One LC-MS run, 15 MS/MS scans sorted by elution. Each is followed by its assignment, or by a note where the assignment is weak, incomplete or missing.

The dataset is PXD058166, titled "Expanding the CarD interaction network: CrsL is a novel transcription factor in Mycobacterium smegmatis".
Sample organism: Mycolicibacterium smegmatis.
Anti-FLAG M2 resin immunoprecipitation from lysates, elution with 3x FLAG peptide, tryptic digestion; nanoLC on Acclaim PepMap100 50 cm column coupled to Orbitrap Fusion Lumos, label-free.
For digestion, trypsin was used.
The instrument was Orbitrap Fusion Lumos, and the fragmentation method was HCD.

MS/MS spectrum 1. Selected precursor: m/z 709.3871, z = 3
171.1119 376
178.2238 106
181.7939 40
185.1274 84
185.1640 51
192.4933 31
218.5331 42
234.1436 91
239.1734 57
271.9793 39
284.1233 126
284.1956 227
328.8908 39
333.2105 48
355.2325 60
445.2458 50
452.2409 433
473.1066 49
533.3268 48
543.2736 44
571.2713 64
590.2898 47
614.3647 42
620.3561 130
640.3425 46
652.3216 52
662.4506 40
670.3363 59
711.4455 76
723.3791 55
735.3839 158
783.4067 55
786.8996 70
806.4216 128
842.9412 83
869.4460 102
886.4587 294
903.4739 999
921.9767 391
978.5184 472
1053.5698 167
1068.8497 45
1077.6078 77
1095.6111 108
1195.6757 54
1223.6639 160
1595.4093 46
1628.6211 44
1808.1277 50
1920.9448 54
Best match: AVLASLRPDATQPADSSLVSK
Estimated confidence: 0.99
Mods: none
Molecular formula: C91H156N26O32
Monoisotopic mass: 2125.1379 Da
Species: Mycolicibacterium smegmatis
Neutral mass: 2125.139 Da
Peak identities: y9 = 903.47, y19++ = 978.52, y9++ = 452.24, y18++ = 921.98, b2 = 171.11, y17++ = 886.46, b3 = 284.20, b12 = 1223.66, y7 = 735.38, y6 = 620.36, y8 = 806.42, PDA internal = 284.12, b11 = 1095.61, y2 = 234.14, LA internal = 185.13, y16++ = 842.94, b11-H2O = 1077.61, b7 = 711.45, PADSSL internal = 571.27, b4 = 355.23, a12 = 1195.68, y5 = 533.33, y3 = 333.21

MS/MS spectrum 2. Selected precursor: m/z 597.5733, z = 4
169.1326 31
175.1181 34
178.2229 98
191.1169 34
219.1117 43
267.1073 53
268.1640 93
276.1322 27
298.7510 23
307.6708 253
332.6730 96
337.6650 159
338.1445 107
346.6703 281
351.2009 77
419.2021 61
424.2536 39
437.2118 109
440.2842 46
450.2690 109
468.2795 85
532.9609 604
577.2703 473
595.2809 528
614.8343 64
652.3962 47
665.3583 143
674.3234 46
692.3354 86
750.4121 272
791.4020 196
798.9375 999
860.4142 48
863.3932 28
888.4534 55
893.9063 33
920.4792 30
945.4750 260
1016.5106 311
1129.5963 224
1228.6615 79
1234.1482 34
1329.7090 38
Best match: EHAVASPVPGLTVIAGGKYTTYR
Estimated confidence: 0.98
Mods: none
Molecular formula: C108H171N29O32
Monoisotopic mass: 2386.2645 Da
Neutral mass: 2386.264 Da
Peak identities: y15++ = 798.94, y15+++ = 532.96, b6 = 595.28, b6-H2O = 577.27, y9 = 1016.51, b7++ = 346.67, b16++ = 750.41, b10 = 945.48, y10 = 1129.60, b8 = 791.40, b7-H2O++ = 337.67, y12++ = 665.36, b4 = 437.21, b3 = 338.14, PGL internal = 268.16, b7 = 692.34, PGLTV internal = 468.28, y11 = 1228.66, PVPG internal = 351.20, y11++ = 614.83, b4-H2O = 419.20, b9 = 888.45, b2 = 267.11, b7-H2O = 674.32, b4++ = 219.11, y12 = 1329.71, y1 = 175.12

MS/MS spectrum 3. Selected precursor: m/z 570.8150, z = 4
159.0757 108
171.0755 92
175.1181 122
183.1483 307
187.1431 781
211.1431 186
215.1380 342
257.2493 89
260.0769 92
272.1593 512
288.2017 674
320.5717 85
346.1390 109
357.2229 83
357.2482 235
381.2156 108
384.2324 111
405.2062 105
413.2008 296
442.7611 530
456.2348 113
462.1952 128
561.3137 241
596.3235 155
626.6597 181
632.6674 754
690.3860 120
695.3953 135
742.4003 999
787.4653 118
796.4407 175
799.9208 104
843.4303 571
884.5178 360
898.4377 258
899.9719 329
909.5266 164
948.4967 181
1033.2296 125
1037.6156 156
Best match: TIGIPLSDPEGYKLTVNHAVR
Estimated confidence: 0.99
Mods: none
Molecular formula: C102H166N28O31
Monoisotopic mass: 2279.2274 Da
Neutral mass: 2279.231 Da
Peak identities: y13++ = 742.40, a2 = 187.14, y17+++ = 632.67, y15++ = 843.43, b3 = 272.16, b2 = 215.14, b17++ = 899.97, IP-CO internal = 183.15, PLSD internal = 413.20, IP internal = 211.14, y17++ = 948.50, y7 = 796.44, y8 = 909.53, y9 = 1037.62, y5 = 596.32, y6 = 695.40, y1 = 175.12, y14++ = 799.92

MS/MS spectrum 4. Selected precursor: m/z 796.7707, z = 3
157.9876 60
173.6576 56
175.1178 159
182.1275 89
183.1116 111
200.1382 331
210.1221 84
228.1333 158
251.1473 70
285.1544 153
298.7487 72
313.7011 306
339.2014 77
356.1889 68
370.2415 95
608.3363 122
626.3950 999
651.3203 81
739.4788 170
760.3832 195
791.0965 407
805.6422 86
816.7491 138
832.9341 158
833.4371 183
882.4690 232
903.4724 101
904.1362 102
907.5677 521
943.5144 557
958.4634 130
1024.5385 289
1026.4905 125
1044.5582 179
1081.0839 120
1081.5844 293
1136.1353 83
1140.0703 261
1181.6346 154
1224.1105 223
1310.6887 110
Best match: QVIGNLVANAVQHTPETAGITVR
Estimated confidence: 0.90
Mods: none
Molecular formula: C103H174N32O33
Monoisotopic mass: 2387.2921 Da
Neutral mass: 2387.290 Da
Peak identities: y9 = 943.51, p-NH3+++ = 791.10, a2 = 200.14, y21++ isotope = 1081.58, y20++ = 1024.54, y17++ = 882.47, y16++ isotope = 833.44, y10 = 1044.56, y1 = 175.12, y16++ = 832.93, b2 = 228.13, IGN internal = 285.15, b6-NH3 = 608.34, y21++ = 1081.08, b2-H2O = 210.12, VANA internal = 356.19

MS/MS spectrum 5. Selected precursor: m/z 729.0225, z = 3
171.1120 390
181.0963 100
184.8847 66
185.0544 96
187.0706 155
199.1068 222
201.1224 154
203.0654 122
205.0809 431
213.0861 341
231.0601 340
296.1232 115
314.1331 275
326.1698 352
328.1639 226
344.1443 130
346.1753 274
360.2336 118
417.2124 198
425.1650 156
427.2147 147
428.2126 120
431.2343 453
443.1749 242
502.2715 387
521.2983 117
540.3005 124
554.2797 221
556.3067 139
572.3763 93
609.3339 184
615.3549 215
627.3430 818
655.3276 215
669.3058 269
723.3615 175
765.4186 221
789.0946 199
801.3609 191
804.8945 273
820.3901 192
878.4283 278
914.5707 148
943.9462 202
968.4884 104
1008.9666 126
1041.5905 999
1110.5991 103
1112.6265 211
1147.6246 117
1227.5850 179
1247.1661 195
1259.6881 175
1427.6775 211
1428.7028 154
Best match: AKQEGIPDTESAVTPDLLDDA
Estimated confidence: 0.90
Mods: none
Molecular formula: C92H149N23O38
Monoisotopic mass: 2184.0434 Da
Species: Mycolicibacterium smegmatis
Neutral mass: 2184.046 Da
Peak identities: b6 = 627.34, y2 = 205.08, b16++ = 820.39, b6-H2O = 609.33, b12 = 1227.59, y2-H2O = 187.07

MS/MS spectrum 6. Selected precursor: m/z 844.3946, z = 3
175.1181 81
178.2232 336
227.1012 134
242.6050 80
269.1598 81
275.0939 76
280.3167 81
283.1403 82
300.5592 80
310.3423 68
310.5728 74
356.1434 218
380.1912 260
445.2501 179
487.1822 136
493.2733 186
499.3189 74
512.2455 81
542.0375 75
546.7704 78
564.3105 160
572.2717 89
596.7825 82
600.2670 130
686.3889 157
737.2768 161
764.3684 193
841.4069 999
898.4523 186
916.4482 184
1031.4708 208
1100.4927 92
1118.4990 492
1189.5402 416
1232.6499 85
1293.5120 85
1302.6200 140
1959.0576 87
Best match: YSPEEMLPGPQLASDDDLQQAAR
Estimated confidence: 0.99
Mods: none
Molecular formula: C107H167N29O40S
Monoisotopic mass: 2530.1646 Da
Species: Mycolicibacterium smegmatis
Neutral mass: 2530.162 Da
Peak identities: y16++ = 841.41, y10 = 1118.50, y11 = 1189.54, PGPQ internal = 380.19, PEE internal = 356.14, y9 = 1031.47, y14++ = 764.37, PGPQL internal = 493.27, y8 = 916.45, y4 = 445.25, b6 = 737.28, PGPQLA internal = 564.31, y6 = 686.39, y12 = 1302.62, PEEM internal = 487.18, PE internal = 227.10, PEEML internal = 600.27, y10-H2O = 1100.49, GPQ internal = 283.14, y1 = 175.12

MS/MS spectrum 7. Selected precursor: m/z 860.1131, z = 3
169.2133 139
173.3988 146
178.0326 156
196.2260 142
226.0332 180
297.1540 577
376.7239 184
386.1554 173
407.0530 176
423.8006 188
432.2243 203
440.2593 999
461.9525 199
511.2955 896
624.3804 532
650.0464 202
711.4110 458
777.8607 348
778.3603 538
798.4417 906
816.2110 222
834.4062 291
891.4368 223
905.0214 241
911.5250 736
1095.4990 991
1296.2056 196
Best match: TATDDAVGGHAVPAQYLLSSLAPAPR
Estimated confidence: 0.90
Mods: none
Molecular formula: C113H180N32O37
Monoisotopic mass: 2577.3187 Da
Species: Mycolicibacterium smegmatis
Neutral mass: 2577.317 Da
Peak identities: y4 = 440.26, b12 = 1095.50, y8 = 798.44, y5 = 511.30, y9 = 911.53, PAQ internal = 297.15, b16++ isotope = 778.36, y6 = 624.38, y7 = 711.41, b16++ = 777.86, b17++ = 834.41

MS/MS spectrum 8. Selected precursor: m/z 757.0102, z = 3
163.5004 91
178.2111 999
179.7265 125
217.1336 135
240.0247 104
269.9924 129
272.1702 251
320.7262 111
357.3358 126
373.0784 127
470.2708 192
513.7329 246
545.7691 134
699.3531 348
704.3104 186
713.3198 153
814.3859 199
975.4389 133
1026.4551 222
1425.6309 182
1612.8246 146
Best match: [Acetyl]-TSGPSQPFPSASGPDDGPSWPR
Estimated confidence: 0.60
Neutral mass: 2268.009 Da
Peak identities: y6 = 699.35, y2 = 272.17, y9++ = 513.73, y9 = 1026.46, y7 = 814.39, y14-H2O++ = 704.31, y14 = 1425.63, y14++ = 713.32

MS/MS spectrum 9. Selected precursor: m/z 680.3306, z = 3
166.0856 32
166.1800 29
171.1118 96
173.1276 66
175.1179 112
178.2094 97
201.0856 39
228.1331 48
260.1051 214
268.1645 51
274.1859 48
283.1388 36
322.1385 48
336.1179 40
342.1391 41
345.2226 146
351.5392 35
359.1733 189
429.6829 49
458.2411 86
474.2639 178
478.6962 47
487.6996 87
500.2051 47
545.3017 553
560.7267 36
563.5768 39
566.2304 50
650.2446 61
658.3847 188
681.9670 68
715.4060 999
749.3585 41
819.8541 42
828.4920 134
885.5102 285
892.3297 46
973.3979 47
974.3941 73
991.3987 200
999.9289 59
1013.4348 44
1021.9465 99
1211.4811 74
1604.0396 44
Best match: VC[Carbamidomethyl]VVDDSTDYGLGLAEAVR
Estimated confidence: 0.99
Mods: carbamidomethylation on C2
Molecular formula: C86H139N23O32S
Monoisotopic mass: 2037.9677 Da
Neutral mass: 2037.970 Da
Peak identities: y7 = 715.41, y5 = 545.30, y9 = 885.51, b2 = 260.11, b9 = 991.40, b3 = 359.17, y6 = 658.38, y4 = 474.26, y3 = 345.22, y8 = 828.49, y1 = 175.12, GL internal = 171.11, b4 = 458.24, b11 = 1211.48, GLG internal = 228.13, y2 = 274.19, DYG internal = 336.12, AE internal = 201.09

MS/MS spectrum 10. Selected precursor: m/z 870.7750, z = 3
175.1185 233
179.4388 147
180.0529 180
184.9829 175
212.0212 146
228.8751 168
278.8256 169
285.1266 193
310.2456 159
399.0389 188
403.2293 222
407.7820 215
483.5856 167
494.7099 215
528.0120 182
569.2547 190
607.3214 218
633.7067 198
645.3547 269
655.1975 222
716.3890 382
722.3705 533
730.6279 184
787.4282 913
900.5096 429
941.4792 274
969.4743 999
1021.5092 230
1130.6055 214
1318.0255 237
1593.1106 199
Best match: VAEHGLSFGAPTPSETELAAEIIDR
Estimated confidence: 0.90
Mods: none
Molecular formula: C114H180N30O40
Monoisotopic mass: 2609.2973 Da
Species: Mycolicibacterium smegmatis
Neutral mass: 2609.303 Da
Peak identities: b10 = 969.47, y7 = 787.43, y13++ = 722.37, y8 = 900.51, y6 = 716.39, a10 = 941.48, y5 = 645.35, y1 = 175.12, y3 = 403.23, b6 = 607.32, y10 = 1130.61

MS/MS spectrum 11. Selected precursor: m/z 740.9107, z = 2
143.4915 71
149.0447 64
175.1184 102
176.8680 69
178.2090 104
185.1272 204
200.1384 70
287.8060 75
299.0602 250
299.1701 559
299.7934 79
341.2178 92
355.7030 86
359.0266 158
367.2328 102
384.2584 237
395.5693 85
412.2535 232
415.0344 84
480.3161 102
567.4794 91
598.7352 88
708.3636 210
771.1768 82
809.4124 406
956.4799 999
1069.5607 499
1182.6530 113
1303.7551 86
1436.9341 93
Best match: LANLLFTYELQR
Estimated confidence: 0.99
Mods: none
Molecular formula: C69H109N17O19
Monoisotopic mass: 1479.8086 Da
Species: Mycolicibacterium smegmatis
Neutral mass: 1479.807 Da
Peak identities: y7 = 956.48, b3 = 299.17, y8 = 1069.56, y6 = 809.41, a4 = 384.26, b4 = 412.25, y5 = 708.36, b2 = 185.13, y9 = 1182.65, y1 = 175.12, NLL internal = 341.22

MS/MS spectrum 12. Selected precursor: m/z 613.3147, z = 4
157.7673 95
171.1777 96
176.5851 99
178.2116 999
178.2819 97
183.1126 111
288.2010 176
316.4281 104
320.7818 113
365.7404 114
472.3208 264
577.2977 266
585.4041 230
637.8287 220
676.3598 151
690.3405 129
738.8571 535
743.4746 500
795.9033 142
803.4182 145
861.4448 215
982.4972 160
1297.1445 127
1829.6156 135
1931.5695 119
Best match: KVADYVNALSDDVEKLSDAELR
Estimated confidence: 0.90
Mods: none
Molecular formula: C105H172N28O39
Monoisotopic mass: 2449.2336 Da
Species: Mycolicibacterium smegmatis
Neutral mass: 2449.230 Da
Peak identities: y13++ = 738.86, b5 = 577.30, y11++ = 637.83, b8 = 861.44, y2 = 288.20, b6 = 676.36, y7 = 803.42, y6 = 690.34

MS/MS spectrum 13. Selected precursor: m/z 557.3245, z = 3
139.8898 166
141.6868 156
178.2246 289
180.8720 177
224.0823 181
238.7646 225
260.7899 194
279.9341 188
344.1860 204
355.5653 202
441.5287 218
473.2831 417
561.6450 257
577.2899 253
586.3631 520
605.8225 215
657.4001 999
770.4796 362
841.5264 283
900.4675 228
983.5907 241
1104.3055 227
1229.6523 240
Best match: TTTAVNVAAALALQGLR
Estimated confidence: 0.90
Mods: none
Molecular formula: C72H128N22O23
Monoisotopic mass: 1668.9523 Da
Species: Mycolicibacterium smegmatis
Neutral mass: 1668.952 Da
Peak identities: y6 = 657.40, y5 = 586.36, y4 = 473.28, y7 = 770.48, y8 = 841.53, y10 = 983.59, b10 = 900.47

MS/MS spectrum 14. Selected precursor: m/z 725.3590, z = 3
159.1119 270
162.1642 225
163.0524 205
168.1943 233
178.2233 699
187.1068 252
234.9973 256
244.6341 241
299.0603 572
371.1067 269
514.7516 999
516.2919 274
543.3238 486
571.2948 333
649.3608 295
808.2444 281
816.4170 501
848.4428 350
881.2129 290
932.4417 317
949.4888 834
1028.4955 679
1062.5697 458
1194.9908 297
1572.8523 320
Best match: SVGFDEVLGELPDGSETPLGR
Estimated confidence: 0.90
Mods: none
Molecular formula: C94H148N24O35
Monoisotopic mass: 2173.0539 Da
Species: Mycolicibacterium smegmatis
Neutral mass: 2173.055 Da
Peak identities: y10++ = 514.75, y10 = 1028.50, y8 = 816.42, y5 = 543.32, y11++ = 571.29, a2 = 159.11, b2 = 187.11

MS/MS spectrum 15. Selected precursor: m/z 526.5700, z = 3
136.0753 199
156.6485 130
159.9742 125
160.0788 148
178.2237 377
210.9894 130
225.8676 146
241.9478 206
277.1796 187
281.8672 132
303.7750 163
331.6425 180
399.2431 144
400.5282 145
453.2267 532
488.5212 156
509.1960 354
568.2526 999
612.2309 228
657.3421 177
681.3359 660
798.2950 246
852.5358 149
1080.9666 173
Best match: MTSEYADVLDMFR
Estimated confidence: 0.90
Mods: none
Molecular formula: C68H104N16O23S2
Monoisotopic mass: 1576.6902 Da
Species: Mycolicibacterium smegmatis
Neutral mass: 1576.688 Da
Peak identities: y4 = 568.25, y5 = 681.34, y3 = 453.23, b7 = 798.30, b5 = 612.23, imm. Y = 136.08